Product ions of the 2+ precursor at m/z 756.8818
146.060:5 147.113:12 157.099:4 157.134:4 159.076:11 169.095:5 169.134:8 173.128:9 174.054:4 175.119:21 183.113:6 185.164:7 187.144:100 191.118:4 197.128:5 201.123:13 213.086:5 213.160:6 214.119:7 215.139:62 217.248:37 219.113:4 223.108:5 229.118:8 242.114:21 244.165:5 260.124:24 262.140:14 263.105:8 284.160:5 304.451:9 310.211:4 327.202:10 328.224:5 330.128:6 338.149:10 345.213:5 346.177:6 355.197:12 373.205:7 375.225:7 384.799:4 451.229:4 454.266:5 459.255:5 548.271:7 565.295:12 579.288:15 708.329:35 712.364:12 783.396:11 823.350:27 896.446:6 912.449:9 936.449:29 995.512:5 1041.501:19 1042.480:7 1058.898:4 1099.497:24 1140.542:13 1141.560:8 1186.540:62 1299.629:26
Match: TGTLVEEAFW[+3.9949]IDK
Reliability: good
Mods: oxidation to kynurenine on W10
Chemical formula: C69H105N15O23
Calculated monoisotopic mass: 1511.7508 Da
Precursor mass error: -1.1 ppm
Share of listed intensity explained: 24%
Cleavages seen: 11 of 12
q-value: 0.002
From protein: Apoptotic chromatin condensation inducer in the nucleus (ACIN1, Q9UKV3)
Residues: 1035-1047
Organism: Homo sapiens
Neutral mass: 1511.749 Da
Ion assignments: y_1 at 147.113 | y_2 at 262.140 | y_3 at 375.225 | y_4 at 565.295 | y_5 at 712.364 | y_6 at 783.396 | y_7 at 912.449 | y_8 at 1041.501 | y_9 at 1140.542 | b_2 at 159.076 | b_3 at 260.124 | b_4 at 373.205 | y_4-NH3 at 548.271 | b_3-H2O at 242.114 | b_4-H2O at 355.197 | b_5-H2O at 454.266 | a_4 at 345.213 | internal EEA at 330.128

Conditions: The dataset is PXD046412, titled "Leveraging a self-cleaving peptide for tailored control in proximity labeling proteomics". The sample material stems from Homo sapiens. The study tests a T2A self-cleaving peptide and a non-cleavable mutant as matched controls for TurboID proximity labeling, so that the protein of interest is present in both experimental and control setups. It is applied to find interactors of the glucocorticoid receptor and the SARS-CoV-2 nucleocapsid and NSP7 proteins in doxycycline-inducible human cells. Sample details: material: cells; extract: streptavidin pull-down of biotinylated proteins. Peptides were generated by digestion with trypsin. The peptides were measured on Q Exactive HF. Fragments with a clear isotope pattern were recalculated as singly charged ions.